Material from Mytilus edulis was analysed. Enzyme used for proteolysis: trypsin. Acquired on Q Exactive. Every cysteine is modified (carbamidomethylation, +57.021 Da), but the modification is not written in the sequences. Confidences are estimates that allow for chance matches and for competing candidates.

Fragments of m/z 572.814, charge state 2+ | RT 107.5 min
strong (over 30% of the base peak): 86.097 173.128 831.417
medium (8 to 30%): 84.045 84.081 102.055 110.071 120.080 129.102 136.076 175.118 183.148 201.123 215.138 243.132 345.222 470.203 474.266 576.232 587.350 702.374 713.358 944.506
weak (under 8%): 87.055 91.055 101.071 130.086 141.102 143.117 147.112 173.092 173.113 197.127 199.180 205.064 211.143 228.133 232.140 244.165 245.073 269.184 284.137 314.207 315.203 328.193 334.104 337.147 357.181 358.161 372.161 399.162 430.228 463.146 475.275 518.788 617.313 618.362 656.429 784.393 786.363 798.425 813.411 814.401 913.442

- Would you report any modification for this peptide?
  Nope.

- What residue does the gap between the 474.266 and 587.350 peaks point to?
  Between the peaks lies a gap of 113.084, matching leucine or isoleucine (L/I), for which the residue mass is 113.084.

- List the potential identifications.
  SLIEDIELGR
Confidence in the match: 0.99

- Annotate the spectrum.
  175.12 [y_1], 232.14 [y_2], 345.22 [y_3], 474.27 [y_4], 587.35 [y_5], 702.37 [y_6], 831.42 [y_7], 944.51 [y_8], 201.12 [b_2], 314.21 [b_3], 328.19 [y_3-NH3], 813.41 [y_7-H2O], 173.13 [a_2], 215.14 [int(IE-CO)], 243.13 [int(IE)], 358.16 [int(IED)], 84.05 [immonium E-H2O], 86.10 [immonium L/I], 102.06 [immonium E]

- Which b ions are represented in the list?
  b2 and b3.

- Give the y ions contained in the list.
  y1, y2, y3, y4, y5, y6, y7 and y8.

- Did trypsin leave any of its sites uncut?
  The peptide contains none.